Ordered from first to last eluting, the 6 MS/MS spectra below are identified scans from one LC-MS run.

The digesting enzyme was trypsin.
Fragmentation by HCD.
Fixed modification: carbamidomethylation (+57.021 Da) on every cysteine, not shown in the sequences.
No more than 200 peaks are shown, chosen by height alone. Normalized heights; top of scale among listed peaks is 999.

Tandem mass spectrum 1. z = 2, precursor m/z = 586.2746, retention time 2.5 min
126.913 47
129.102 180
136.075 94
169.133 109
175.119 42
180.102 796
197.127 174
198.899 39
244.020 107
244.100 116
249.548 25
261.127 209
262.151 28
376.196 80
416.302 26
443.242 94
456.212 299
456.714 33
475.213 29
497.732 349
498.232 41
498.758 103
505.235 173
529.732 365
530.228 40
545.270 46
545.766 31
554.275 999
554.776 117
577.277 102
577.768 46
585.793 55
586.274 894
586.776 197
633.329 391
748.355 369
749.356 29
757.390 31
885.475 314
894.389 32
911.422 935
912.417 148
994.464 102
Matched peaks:
- 175.12: y1
- 262.15: y2
- 376.20: y3
- 505.24: y4
- 633.33: y5
- 748.36: y6
- 911.42: y7
- 456.21: y7^2
- 529.73: y8^2
- 261.13: b2
- 894.39: y7-NH3
- 994.46: y8-CH4SO
- 497.73: y8-CH4SO^2
- 197.13: b2-CH4SO
- 554.28: precursor-CH4SO^2
- 577.28: precursor-H2O^2
- 577.77: precursor-NH3^2
- 586.27: precursor^2
- 136.08: imm Y
- 456.71: y7^2 M+1
- 498.23: y8-CH4SO^2 M+1
- 554.78: precursor-CH4SO^2 M+1
- 586.78: precursor^2 M+1
- 749.36: y6 M+1
- 912.42: y7 M+1
Best match: LM[Oxidation]YDKENSR
Probability correct: 0.99
Modified residues: oxidation on M2; Molecular formula: C48H78N14O18S; Explained intensity: 74%; Neutral mass: 1170.535 Da

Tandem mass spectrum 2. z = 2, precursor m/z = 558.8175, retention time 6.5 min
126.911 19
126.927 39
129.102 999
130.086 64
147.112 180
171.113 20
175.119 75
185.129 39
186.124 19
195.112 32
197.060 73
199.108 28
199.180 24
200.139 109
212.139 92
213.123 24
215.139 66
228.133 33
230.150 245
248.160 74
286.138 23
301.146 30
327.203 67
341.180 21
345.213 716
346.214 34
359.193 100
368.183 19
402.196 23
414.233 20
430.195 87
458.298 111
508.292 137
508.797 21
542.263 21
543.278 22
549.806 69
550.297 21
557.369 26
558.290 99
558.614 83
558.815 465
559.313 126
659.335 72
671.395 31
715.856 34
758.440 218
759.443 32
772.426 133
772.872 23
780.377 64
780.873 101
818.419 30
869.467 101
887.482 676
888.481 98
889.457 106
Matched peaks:
- 147.11: y1
- 248.16: y2
- 345.21: y3
- 458.30: y4
- 758.44: y7
- 887.48: y8
- 508.29: y9^2
- 230.15: b2
- 359.19: b3
- 659.34: b6
- 772.43: b7
- 869.47: b8
- 129.10: y1-H2O
- 130.09: y1-NH3
- 327.20: y3-H2O
- 212.14: b2-H2O
- 213.12: b2-NH3
- 341.18: b3-H2O
- 549.81: precursor-H2O^2
- 550.30: precursor-NH3^2
- 558.82: precursor^2
- 171.11: int. PT-CO
- 199.11: int. PT
- 414.23: int. SNVL
- 430.20: int. ESNV
- 346.21: y3 M+1
- 508.80: y9^2 M+1
- 559.31: precursor^2 M+1
- 759.44: y7 M+1
- 888.48: y8 M+1
Best match: TKESNVLPTK
Probability correct: 0.99
Modified residues: none; Molecular formula: C48H85N13O17; Explained intensity: 80%; Neutral mass: 1115.620 Da

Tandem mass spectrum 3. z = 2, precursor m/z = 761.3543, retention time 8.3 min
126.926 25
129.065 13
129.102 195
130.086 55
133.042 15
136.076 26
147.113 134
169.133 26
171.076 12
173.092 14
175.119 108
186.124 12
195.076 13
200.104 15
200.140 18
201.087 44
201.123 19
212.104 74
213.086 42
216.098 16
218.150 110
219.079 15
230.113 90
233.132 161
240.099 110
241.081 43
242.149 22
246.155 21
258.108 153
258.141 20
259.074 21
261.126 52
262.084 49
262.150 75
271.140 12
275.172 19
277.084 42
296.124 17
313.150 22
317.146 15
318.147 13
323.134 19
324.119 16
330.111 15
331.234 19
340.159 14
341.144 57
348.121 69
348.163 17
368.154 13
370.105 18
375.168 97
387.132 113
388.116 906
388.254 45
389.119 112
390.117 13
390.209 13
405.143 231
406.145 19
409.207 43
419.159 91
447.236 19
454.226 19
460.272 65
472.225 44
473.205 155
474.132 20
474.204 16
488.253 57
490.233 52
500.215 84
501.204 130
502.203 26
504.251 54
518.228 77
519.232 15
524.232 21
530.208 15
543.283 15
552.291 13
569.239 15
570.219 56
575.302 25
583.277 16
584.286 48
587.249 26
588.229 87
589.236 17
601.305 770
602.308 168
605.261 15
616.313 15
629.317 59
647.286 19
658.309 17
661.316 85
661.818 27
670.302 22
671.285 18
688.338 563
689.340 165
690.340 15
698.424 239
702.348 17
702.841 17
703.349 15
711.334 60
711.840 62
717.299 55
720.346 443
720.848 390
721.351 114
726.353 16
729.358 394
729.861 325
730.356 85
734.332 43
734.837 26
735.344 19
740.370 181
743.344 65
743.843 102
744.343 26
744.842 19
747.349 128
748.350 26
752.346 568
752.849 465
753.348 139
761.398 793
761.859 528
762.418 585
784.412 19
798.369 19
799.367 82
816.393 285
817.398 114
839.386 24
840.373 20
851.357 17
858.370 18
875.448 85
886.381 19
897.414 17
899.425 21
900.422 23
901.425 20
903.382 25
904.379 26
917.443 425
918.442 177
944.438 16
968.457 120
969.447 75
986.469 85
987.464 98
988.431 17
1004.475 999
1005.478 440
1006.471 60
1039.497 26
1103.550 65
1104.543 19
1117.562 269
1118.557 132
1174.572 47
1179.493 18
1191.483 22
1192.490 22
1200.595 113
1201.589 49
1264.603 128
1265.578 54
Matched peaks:
- 147.11: y1
- 218.15: y2
- 331.23: y3
- 460.27: y4
- 575.30: y5
- 747.35: y7
- 875.45: y8
- 1004.48: y9
- 1103.55: y10
- 661.32: y12^2
- 201.09: b2
- 348.12: b3
- 419.16: b4
- 518.23: b5
- 1191.48: b11
- 129.10: y1-H2O
- 130.09: y1-NH3
- 200.14: y2-H2O
- 201.12: y2-NH3
- 986.47: y9-H2O
- 987.46: y9-NH3
- 543.28: y10-H2O^2
- 629.32: y12-CH4SO^2
- 330.11: b3-H2O
- 454.23: b5-CH4SO
- 500.22: b5-H2O
- 173.09: a2
- 490.23: a5
- 729.36: precursor-CH4SO^2
- 752.35: precursor-H2O^2
- 318.15: int. M[Oxidation]AV
- 519.23: b5 M+1
- 661.82: y12^2 M+1
- 729.86: precursor-CH4SO^2 M+1
- 730.36: precursor-CH4SO^2 M+2
- 748.35: y7 M+1
- 752.85: precursor-H2O^2 M+1
- 753.35: precursor-H2O^2 M+2
- 1005.48: y9 M+1
- 1192.49: b11 M+1
Best match: AEM[Oxidation]AVEKGDDELAK
Probability correct: 0.90
Modified residues: oxidation on M3; Molecular formula: C62H104N16O26S; Explained intensity: 30%; Neutral mass: 1520.694 Da

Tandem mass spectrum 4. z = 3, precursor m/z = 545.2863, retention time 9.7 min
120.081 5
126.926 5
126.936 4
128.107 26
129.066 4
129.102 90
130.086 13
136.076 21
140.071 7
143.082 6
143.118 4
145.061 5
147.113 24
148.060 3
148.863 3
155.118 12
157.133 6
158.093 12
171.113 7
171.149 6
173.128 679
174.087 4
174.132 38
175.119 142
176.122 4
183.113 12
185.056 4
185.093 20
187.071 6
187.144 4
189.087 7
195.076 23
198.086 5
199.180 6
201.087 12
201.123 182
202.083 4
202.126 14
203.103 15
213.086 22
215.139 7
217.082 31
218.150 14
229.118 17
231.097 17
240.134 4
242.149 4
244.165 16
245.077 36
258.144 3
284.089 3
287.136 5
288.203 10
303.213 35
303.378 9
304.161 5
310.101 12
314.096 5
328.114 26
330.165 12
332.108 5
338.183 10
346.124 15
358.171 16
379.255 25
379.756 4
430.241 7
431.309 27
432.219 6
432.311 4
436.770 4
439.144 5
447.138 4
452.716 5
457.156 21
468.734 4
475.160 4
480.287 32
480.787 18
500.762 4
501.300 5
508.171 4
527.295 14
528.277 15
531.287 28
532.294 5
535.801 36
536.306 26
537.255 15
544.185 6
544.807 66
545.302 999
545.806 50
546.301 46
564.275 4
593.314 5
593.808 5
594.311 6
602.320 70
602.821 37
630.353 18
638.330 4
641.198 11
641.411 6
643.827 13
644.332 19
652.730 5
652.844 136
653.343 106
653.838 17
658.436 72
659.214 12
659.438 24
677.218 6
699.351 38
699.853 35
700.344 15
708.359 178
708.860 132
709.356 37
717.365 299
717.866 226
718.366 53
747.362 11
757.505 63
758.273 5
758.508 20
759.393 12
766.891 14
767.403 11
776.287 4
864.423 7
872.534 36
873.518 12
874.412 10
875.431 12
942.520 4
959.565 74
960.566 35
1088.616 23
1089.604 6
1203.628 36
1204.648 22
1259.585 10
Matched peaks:
- 175.12: y1
- 303.21: y2
- 431.31: y3
- 658.44: y5
- 757.51: y6
- 379.26: y6^2
- 872.53: y7
- 436.77: y7^2
- 959.57: y8
- 480.29: y8^2
- 1088.62: y9
- 1203.63: y10
- 602.32: y10^2
- 652.84: y11^2
- 717.37: y12^2
- 201.12: b2
- 330.17: b3
- 158.09: y1-NH3
- 641.41: y5-NH3
- 535.80: y9-H2O^2
- 593.31: y10-H2O^2
- 593.81: y10-NH3^2
- 644.33: y11-NH3^2
- 708.36: y12-H2O^2
- 183.11: b2-H2O
- 173.13: a2
- 189.09: int. TD-CO
- 203.10: int. ET-CO
- 213.09: int. ET-H2O
- 217.08: int. TD
- 229.12: int. VE
- 231.10: int. ET
- 245.08: int. DE
- 314.10: int. DES-H2O
- 328.11: int. ETD-H2O
- 332.11: int. DES
- 346.12: int. ETD
- 447.14: int. DESD
- 174.13: a2 M+1
- 176.12: y1 M+1
- 202.13: b2 M+1
- 379.76: y6^2 M+1
- 432.31: y3 M+1
- 480.79: y8^2 M+1
- 536.31: y9-H2O^2 M+1
- 594.31: y10-NH3^2 M+1
- 602.82: y10^2 M+1
- 653.34: y11^2 M+1
- 659.44: y5 M+1
- 708.86: y12-H2O^2 M+1
- 709.36: y12-H2O^2 M+2
- 717.87: y12^2 M+1
- 718.37: y12^2 M+2
- 758.51: y6 M+1
- 960.57: y8 M+1
Best match: TVETDESDVLNKKR
Probability correct: 0.99
Modified residues: none; Molecular formula: C67H116N20O27; Explained intensity: 61%; Neutral mass: 1632.837 Da

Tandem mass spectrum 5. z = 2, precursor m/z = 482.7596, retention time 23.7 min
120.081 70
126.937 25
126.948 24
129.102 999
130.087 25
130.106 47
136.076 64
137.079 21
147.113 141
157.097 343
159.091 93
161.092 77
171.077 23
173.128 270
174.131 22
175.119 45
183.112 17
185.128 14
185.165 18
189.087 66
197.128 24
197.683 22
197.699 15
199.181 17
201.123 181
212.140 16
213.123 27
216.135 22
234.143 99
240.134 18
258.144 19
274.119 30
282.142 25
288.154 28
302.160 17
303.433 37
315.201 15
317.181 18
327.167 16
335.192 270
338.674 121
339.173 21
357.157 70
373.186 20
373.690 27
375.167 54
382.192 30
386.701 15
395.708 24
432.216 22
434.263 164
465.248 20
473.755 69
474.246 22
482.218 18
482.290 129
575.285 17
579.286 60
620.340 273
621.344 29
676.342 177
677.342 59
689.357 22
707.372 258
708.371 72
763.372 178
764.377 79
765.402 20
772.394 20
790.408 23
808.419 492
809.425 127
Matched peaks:
- 147.11: y1
- 234.14: y2
- 335.19: y3
- 434.26: y4
- 620.34: y5
- 707.37: y6
- 808.42: y7
- 157.10: b2
- 258.14: b3
- 130.09: y1-NH3
- 216.14: y2-H2O
- 317.18: y3-H2O
- 302.16: y5-NH3^2
- 689.36: y6-H2O
- 790.41: y7-H2O
- 395.71: y7-H2O^2
- 240.13: b3-H2O
- 327.17: b4-H2O
- 129.10: a2
- 473.76: precursor-H2O^2
- 474.25: precursor-NH3^2
- 161.09: int. TS-CO
- 171.08: int. TS-H2O
- 173.13: int. VT-CO
- 183.11: int. VT-H2O
- 189.09: int. TS
- 201.12: int. VT
- 274.12: int. SW
- 288.15: int. VTS
- 357.16: int. TSW-H2O
- 373.19: int. SWV
- 375.17: int. TSW
- 159.09: imm W
- 130.11: a2 M+1
- 174.13: int. VT-CO M+1
- 621.34: y5 M+1
- 708.37: y6 M+1
- 809.43: y7 M+1
Best match: GVTSWVTSK
Probability correct: 0.99
Modified residues: none; Molecular formula: C43H69N11O14; Explained intensity: 75%; Neutral mass: 963.505 Da

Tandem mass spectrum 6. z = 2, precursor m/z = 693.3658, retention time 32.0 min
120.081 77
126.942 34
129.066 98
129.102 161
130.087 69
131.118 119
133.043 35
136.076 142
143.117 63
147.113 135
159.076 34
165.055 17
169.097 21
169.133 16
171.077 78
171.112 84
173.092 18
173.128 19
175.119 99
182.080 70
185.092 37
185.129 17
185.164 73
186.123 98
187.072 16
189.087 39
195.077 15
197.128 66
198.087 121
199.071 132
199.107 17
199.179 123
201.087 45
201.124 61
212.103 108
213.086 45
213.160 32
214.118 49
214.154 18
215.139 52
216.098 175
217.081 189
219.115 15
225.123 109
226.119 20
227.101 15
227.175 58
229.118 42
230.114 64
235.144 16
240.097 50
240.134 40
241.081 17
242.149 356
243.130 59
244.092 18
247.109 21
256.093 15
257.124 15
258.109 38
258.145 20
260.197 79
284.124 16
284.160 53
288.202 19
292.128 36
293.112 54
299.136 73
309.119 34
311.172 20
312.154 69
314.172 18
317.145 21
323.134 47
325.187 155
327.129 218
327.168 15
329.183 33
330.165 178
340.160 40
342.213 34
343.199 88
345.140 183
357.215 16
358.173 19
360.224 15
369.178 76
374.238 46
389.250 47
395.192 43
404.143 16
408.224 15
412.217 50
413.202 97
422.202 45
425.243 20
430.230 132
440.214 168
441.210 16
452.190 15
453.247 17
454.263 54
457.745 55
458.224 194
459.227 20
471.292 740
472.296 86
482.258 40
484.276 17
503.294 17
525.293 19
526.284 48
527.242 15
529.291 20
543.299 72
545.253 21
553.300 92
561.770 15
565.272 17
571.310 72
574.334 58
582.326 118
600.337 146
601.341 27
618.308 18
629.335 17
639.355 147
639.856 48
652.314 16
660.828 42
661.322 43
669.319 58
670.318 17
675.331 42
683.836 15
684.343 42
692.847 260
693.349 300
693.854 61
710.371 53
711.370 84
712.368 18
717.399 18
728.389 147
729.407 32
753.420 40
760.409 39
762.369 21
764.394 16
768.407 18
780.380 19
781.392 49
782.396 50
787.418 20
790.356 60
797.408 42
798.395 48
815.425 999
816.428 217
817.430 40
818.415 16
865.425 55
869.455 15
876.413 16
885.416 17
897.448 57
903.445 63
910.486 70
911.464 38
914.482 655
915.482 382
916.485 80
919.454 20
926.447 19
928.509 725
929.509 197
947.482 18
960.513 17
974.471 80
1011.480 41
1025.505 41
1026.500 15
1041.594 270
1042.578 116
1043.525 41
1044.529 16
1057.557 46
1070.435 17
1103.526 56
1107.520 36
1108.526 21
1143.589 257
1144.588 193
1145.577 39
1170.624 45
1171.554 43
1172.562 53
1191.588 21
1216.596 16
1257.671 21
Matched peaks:
- 147.11: y1
- 260.20: y2
- 374.24: y3
- 471.29: y4
- 600.34: y5
- 728.39: y6
- 815.43: y7
- 928.51: y8
- 1041.59: y9
- 1257.67: y11
- 629.34: y11^2
- 129.07: b2
- 216.10: b3
- 345.14: b4
- 458.22: b5
- 571.31: b6
- 129.10: y1-H2O
- 130.09: y1-NH3
- 357.22: y3-NH3
- 454.26: y4-NH3
- 582.33: y5-H2O
- 711.37: y6-NH3
- 797.41: y7-H2O
- 798.40: y7-NH3
- 198.09: b3-H2O
- 327.13: b4-H2O
- 440.21: b5-H2O
- 553.30: b6-H2O
- 317.15: a4
- 430.23: a5
- 159.08: int. AS
- 173.13: int. LS-CO
- 189.09: int. SE-CO
- 199.07: int. SE-H2O
- 199.11: int. EP-CO
- 199.18: int. LL-CO
- 201.12: int. LS
- 212.10: int. PN
- 217.08: int. SE
- 227.10: int. EP
- 227.18: int. LL
- 230.11: int. QE-CO
- 240.10: int. QE-H2O
- 258.11: int. QE
- 311.17: int. LSQ-H2O
- 312.15: int. SEL-H2O
- 325.19: int. PNL
- 329.18: int. LSQ
- 330.17: int. SEL
- 459.23: b5 M+1
- 472.30: y4 M+1
- 601.34: y5 M+1
- 712.37: y6-NH3 M+1
- 816.43: y7 M+1
- 817.43: y7 M+2
- 929.51: y8 M+1
Best match: GASELLSQEPNLK
Probability correct: 0.99
Modified residues: none; Molecular formula: C59H100N16O22; Explained intensity: 48%; Neutral mass: 1384.717 Da